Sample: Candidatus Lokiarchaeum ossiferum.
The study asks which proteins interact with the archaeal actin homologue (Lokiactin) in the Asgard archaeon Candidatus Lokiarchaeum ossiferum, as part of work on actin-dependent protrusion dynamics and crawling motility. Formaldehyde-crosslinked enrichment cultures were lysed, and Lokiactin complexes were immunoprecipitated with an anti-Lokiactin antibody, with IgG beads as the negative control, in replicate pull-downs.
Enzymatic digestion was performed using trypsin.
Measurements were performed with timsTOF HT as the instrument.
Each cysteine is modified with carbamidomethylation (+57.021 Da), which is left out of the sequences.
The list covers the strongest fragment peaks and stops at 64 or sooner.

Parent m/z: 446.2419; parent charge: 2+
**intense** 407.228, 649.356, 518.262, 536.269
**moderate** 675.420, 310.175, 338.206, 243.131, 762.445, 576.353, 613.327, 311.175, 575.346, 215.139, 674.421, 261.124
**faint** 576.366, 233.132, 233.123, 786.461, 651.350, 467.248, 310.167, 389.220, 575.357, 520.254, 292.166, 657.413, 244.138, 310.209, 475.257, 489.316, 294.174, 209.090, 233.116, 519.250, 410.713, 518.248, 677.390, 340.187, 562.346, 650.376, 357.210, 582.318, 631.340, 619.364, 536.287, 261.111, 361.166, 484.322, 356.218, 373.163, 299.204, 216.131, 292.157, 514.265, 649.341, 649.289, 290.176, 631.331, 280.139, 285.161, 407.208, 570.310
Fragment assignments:
  310.175 y2 +YK
  407.228 y3 +P
  536.269 y4 +E
  649.356 y5 +I
  762.445 y6 +L
  243.131 b2 +EL
  356.218 b3 +I
  582.318 b5 +EP
  292.166 y2-H2O
  389.220 y3-H2O
  518.262 y4-H2O
  519.250 y4-NH3
  631.340 y5-H2O
  338.206 b3-H2O
  467.248 b4-H2O
  215.139 a2
  261.124 int(PY)
  340.187 int(IEP)
What it could be:
  ELIEPYK (prob. 0.70)
Observed mass: 890.469 Da